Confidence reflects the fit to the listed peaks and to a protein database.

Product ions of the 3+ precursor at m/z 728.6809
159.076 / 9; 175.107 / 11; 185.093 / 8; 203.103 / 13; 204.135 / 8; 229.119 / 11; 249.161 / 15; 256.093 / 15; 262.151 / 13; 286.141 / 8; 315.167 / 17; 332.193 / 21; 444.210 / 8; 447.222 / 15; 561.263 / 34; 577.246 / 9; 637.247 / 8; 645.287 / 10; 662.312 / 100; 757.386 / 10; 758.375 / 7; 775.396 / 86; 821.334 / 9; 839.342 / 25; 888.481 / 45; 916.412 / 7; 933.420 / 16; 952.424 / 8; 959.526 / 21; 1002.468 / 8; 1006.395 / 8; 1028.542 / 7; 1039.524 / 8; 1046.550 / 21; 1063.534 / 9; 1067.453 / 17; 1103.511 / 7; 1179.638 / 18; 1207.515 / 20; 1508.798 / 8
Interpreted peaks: 159.08 (TG internal), 175.11 (a2), 185.09 (b2-H2O), 203.10 (b2), 204.14 (y2), 229.12 (DL internal), 286.14 (b3-H2O), 315.17 (y3-NH3), 332.19 (y3), 444.21 (b5-H2O), 447.22 (y4), 561.26 (y5), 577.25 (b6), 645.29 (y6-NH3), 662.31 (y6), 757.39 (y7-H2O), 758.38 (y7-NH3), 775.40 (y7), 821.33 (b8-H2O), 839.34 (b8), 888.48 (y8), 952.42 (b9), 959.53 (y9), 1028.54 (y10-H2O), 1046.55 (y10), 1067.45 (b10), 1207.52 (b12-H2O)
Candidate: TTTGTDFDLDASALLTNDQGK (confidence 99%)
Modified residues: none | Elemental formula: C91H146N24O38 | Calculated mass: 2183.0230 Da | Precursor mass error: -1.0 ppm | Share of listed intensity explained: 80% | Backbone bonds with an ion: 14 of 20 | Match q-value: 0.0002 | Protein match: General stress protein 16U (yceD8, A0ABY3Z8F8) | Residues: 33-53 | Protein's organism: Streptomyces rimosus | Observed mass: 2183.021 Da

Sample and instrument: In terms of species, the sample is from Streptomyces rimosus subsp. rimosus. Recorded for this sample: material: cells. Digestion protease: trypsin. The data come from Q Exactive HF. Fragment peaks have been charge-reduced to 1+ wherever their charge could be determined.